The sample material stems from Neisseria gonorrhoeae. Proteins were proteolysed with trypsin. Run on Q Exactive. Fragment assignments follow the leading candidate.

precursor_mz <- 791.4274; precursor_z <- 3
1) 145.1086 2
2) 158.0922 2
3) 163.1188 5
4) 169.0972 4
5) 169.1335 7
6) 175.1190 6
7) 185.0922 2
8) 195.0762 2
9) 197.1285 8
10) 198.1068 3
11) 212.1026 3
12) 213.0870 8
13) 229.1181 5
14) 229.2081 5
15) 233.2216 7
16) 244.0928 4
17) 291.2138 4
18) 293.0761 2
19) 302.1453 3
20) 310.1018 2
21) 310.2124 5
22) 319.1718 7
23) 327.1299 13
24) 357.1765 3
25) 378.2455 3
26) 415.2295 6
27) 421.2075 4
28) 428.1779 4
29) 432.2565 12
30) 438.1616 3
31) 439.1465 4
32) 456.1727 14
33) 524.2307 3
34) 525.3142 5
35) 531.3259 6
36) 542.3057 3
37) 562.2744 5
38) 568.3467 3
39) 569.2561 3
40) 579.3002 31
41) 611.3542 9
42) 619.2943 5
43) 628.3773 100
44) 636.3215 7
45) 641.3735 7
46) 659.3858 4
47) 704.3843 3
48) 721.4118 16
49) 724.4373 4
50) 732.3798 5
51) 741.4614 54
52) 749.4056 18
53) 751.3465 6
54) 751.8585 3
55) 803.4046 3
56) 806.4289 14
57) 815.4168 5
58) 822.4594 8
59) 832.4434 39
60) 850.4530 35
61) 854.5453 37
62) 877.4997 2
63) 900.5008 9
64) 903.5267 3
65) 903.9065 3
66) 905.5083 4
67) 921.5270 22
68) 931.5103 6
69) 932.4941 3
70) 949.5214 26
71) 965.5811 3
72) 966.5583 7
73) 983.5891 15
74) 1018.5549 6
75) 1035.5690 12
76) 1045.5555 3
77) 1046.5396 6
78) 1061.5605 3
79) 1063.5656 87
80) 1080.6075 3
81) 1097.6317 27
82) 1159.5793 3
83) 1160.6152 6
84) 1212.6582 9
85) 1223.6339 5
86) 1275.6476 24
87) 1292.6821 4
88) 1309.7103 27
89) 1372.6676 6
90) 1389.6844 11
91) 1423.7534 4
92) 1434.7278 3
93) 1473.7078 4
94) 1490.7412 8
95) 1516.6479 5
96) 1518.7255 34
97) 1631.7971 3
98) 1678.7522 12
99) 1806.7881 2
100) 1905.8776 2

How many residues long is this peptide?
20 residues.

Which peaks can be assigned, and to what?
175.1190 -> y(1) +R, 319.1718 -> y(3) +GS, 432.2565 -> y(4) +L, 531.3259 -> y(5) +V, 628.3773 -> y(6) +P, 741.4614 -> y(7) +L, 854.5453 -> y(8) +I, 983.5891 -> y(9) +E, 1097.6317 -> y(10) +N, 1212.6582 -> y(11) +D, 1309.7103 -> y(12) +P, 1423.7534 -> y(13) +N, 579.3002 -> b(3) +[iTRAQ4plex]-RYD, 636.3215 -> b(4) +G, 749.4056 -> b(5) +L, 850.4530 -> b(6) +T, 949.5214 -> b(7) +V, 1063.5656 -> b(8) +N, 1160.6152 -> b(9) +P, 1275.6476 -> b(10) +D, 1389.6844 -> b(11) +N, 1518.7255 -> b(12) +E, 158.0922 -> y(1)-NH3, 302.1453 -> y(3)-NH3, 415.2295 -> y(4)-NH3, 611.3542 -> y(6)-NH3, 724.4373 -> y(7)-NH3, 965.5811 -> y(9)-H2O, 966.5583 -> y(9)-NH3, 1080.6075 -> y(10)-NH3, 1292.6821 -> y(12)-NH3, 562.2744 -> b(3)-NH3, 619.2943 -> b(4)-NH3, 732.3798 -> b(5)-NH3, 832.4434 -> b(6)-H2O, 931.5103 -> b(7)-H2O, 932.4941 -> b(7)-NH3, 1045.5555 -> b(8)-H2O, 1046.5396 -> b(8)-NH3, 1372.6676 -> b(11)-NH3, 1018.5549 -> b(17)-H2O^2+, 721.4118 -> a(5), 822.4594 -> a(6), 921.5270 -> a(7), 1035.5690 -> a(8), 1490.7412 -> a(12), 169.1335 -> int. PV-CO, 185.0922 -> int. PD-CO, 197.1285 -> int. PV, 212.1026 -> int. NP, 213.0870 -> int. PD, 244.0928 -> int. NE, 310.2124 -> int. LPV, 327.1299 -> int. NPD, 357.1765 -> int. NEI, 456.1727 -> int. PDNE, 569.2561 -> int. PDNEI, 145.1086 -> whole tag

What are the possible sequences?
  [iTRAQ4plex]-RYDGLTVNPDNEILPVLGSR: confident, 99%

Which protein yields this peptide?
Putative 8-amino-7-oxononanoate synthase (dapC, A0AAQ1DS67), residues 81 to 100 (not unique: other genes encoding it, 1).

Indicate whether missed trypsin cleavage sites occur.
The enzyme failed to cut after R1, giving a count of 1.

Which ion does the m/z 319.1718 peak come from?
Peak at m/z 319.1718, assigned y(3): the last 3 residues (GSR), charge 1+.